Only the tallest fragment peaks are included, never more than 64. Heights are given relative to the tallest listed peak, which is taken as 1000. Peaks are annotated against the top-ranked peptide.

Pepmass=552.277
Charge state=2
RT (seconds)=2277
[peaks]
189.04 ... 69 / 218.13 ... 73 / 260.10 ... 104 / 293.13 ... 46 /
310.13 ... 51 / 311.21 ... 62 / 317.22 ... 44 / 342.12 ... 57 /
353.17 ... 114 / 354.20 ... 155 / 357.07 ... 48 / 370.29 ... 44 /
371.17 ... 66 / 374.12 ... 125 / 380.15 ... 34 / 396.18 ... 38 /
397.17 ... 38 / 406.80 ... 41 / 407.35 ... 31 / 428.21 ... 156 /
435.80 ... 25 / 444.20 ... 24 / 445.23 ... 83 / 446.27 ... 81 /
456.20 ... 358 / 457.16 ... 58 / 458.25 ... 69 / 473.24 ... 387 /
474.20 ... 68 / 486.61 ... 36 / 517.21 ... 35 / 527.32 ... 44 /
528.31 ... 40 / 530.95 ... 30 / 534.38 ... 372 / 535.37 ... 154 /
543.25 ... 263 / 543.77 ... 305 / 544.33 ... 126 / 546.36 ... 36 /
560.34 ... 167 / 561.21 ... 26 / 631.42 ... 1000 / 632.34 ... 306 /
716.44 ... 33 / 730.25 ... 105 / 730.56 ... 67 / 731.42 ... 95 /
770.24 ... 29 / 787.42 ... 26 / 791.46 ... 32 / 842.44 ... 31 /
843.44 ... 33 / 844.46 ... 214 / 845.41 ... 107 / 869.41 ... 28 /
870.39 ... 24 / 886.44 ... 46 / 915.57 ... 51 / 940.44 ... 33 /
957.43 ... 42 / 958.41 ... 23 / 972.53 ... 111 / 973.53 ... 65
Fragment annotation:
ion	m/z
y2	218.13
y3	317.22
y4	446.27
y5	560.34
y6	631.42
y7	730.56
y8	844.46
y9	915.57
y9^2	458.25
y10	972.53
b2	189.04
b3	260.10
b4	374.12
b5	473.24
b8	787.42
b9	886.44
b10	957.43
y4-H2O	428.21
b4-NH3	357.07
b5-NH3	456.20
b6-NH3	527.32
b8-NH3	770.24
b9-NH3	869.41
b10-NH3	940.44
a5	445.23
parent-H2O^2	543.77
b5-NH3 isotope	457.16
b5 isotope	474.20
y5 isotope	561.21
y6 isotope	632.34
y8 isotope	845.41
b10 isotope	958.41
y10 isotope	973.53
Assignment: MGANVANEVAK (0.99)
Modifications: none | Explained intensity: 66% | From protein: Glycerol-3-phosphate dehydrogenase [NAD(+)] (AB1Y20_003478, A0AB34JF36) | Residues: 185-195 | Species: Prymnesium parvum | Peptide ends: one end was not made by the enzyme | Residues the ladder does not order: none

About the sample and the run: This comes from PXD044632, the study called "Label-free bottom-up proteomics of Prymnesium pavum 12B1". Sample: Prymnesium parvum. Digest: trypsin. Precursors were fragmented using CID; instrument: Orbitrap Fusion. Low-resolution MS/MS; allow 0.5 m/z on fragment masses.